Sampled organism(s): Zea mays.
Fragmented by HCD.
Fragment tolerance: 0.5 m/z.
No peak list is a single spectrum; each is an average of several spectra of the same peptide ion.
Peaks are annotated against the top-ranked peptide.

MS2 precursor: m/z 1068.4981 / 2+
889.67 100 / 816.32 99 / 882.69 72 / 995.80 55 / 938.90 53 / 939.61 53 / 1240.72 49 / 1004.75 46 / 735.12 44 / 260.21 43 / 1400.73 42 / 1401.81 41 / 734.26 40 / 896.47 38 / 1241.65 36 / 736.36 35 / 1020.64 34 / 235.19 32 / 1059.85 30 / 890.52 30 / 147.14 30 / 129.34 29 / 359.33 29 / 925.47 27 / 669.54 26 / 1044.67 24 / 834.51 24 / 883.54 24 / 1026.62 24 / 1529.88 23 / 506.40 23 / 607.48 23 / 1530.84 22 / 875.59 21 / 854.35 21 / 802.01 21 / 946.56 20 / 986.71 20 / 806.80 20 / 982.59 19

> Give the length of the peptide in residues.
17 residues.

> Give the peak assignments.
  147.14 y1 +K
  260.21 y2 +L
  359.33 y3 +V
  506.40 y4 +F
  669.54 y5 +Y
  1044.67 y8 +C(cam)SQ
  1240.72 y10 +PV
  1400.73 y11 +C(cam)
  1529.88 y12 +E
  882.69 y14^2+ +PH
  1004.75 y16^2+ +DE
  607.48 b5
  896.47 b7 +EC(cam)
  889.67 b14^2+
  938.90 b15^2+ +V
  1026.62 y8-18
  995.80 b16^2+ or y16-18^2+
  1059.85 parent-18^2+
  1241.65 y10 M+1
  1401.81 y11 M+1
  1530.84 y12 M+1

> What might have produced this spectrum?
KDEPHEC(cam)PVC(cam)SQYFVLK
Estimated confidence: 99%